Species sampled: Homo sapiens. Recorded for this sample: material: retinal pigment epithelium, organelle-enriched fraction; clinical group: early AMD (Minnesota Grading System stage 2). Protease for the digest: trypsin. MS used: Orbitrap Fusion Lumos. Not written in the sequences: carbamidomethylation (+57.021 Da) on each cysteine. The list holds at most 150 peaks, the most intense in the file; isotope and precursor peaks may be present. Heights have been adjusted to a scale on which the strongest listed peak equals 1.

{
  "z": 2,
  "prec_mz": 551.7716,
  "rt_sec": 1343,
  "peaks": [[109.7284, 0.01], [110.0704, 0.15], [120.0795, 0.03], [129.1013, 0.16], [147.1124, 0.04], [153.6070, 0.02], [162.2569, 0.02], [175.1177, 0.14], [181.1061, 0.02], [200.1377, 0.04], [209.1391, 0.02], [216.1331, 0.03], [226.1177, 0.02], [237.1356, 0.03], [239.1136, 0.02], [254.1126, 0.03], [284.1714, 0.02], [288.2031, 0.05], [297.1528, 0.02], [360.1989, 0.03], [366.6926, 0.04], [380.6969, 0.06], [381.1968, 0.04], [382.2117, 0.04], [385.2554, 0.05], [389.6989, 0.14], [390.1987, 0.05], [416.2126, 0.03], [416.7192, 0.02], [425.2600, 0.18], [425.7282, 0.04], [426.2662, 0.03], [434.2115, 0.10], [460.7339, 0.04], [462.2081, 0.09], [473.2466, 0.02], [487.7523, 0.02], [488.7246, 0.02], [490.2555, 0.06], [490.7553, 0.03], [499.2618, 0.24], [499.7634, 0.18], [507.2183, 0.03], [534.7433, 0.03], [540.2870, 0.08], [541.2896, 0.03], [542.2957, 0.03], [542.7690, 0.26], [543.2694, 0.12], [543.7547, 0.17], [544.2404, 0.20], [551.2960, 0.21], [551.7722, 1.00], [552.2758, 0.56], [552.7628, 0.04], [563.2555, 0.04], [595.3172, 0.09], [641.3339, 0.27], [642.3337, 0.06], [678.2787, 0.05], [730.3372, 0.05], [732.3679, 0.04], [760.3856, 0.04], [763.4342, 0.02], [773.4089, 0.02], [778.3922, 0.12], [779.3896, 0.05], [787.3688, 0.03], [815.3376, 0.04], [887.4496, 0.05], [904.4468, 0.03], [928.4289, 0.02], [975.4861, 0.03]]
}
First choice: [Gln->pyro-Glu]-QAAAHTDHLR [secure]
Mods: cyclisation to pyroglutamate on the N-terminus; Calculated mass: 1101.5316 Da; Bonds covered: 8 of 9; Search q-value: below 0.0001; Species: Homo sapiens; Order not shown by the fragments: Q1-A2
Fragment ions: 175.1177 -> y1, 288.2031 -> y2, 425.2600 -> y3, 540.2870 -> y4, 641.3339 -> y5, 778.3922 -> y6, 389.6989 -> y6++, 460.7339 -> y8++, 254.1126 -> b3, 462.2081 -> b5, 563.2555 -> b6, 678.2787 -> b7, 815.3376 -> b8, 928.4289 -> b9, 760.3856 -> y6-H2O, 380.6969 -> y6-H2O++, 416.2126 -> y7-H2O++, 226.1177 -> a3, 434.2115 -> a5, 542.7690 -> precursor-H2O++, 551.7722 -> precursor++, 239.1136 -> internal HT, 110.0704 -> imm H, 381.1968 -> y6-H2O++ iso1, 390.1987 -> y6++ iso1, 426.2662 -> y3 iso1, 541.2896 -> y4 iso1, 543.2694 -> precursor-H2O++ iso1, 552.2758 -> precursor++ iso1, 642.3337 -> y5 iso1, 779.3896 -> y6 iso1